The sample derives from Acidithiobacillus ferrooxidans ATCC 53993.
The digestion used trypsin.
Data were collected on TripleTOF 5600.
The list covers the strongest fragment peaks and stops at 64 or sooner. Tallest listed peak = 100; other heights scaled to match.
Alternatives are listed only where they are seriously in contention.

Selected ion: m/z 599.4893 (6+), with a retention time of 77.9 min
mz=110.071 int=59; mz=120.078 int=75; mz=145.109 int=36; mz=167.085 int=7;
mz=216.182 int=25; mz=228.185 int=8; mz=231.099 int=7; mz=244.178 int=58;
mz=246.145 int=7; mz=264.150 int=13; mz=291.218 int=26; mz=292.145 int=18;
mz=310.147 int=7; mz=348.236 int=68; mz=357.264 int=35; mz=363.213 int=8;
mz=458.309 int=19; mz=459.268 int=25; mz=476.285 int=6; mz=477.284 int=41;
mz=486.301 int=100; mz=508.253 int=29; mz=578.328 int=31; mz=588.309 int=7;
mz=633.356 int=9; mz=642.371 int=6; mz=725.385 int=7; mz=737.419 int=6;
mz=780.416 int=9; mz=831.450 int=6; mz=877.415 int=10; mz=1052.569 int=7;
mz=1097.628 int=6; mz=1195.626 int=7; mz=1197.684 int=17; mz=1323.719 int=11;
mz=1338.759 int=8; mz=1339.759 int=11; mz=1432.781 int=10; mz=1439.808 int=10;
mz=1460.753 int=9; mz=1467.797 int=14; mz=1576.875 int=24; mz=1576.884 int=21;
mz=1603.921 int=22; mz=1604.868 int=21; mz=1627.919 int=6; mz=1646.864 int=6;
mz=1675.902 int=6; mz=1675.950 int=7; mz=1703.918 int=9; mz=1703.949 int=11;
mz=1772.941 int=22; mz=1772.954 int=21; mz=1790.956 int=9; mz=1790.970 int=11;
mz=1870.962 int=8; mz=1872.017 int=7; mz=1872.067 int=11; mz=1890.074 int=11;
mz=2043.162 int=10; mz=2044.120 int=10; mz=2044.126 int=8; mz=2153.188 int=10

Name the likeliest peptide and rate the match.
(itraq4)-FTDTK(itraq4)GK(itraq4)EQHVSVPGHVIEEDTFTEGK(itraq4)
Posterior probability: 0.99
Next best: nothing close

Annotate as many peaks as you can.
m/z 110.071: immonium H
m/z 120.078: immonium F
m/z 145.109: intact tag
m/z 231.099: int TE
m/z 291.218: y1
m/z 348.236: y2
m/z 459.268: y3-H2O
m/z 477.284: y3
m/z 508.253: b3
m/z 578.328: y4
m/z 725.385: y5
m/z 1339.759: b8
m/z 1467.797: b9
m/z 1576.884: a10
m/z 1604.868: b10
m/z 1675.950: a11
m/z 1703.949: b11
m/z 1772.954: b12-H2O
m/z 1790.970: b12
m/z 1870.962: y16-H2O
m/z 1872.017: b13-H2O
m/z 1890.074: b13
m/z 2044.120: b15

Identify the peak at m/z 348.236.
The signal at m/z 348.236 corresponds to y2, namely the last 2 residues (GK), charge 1+.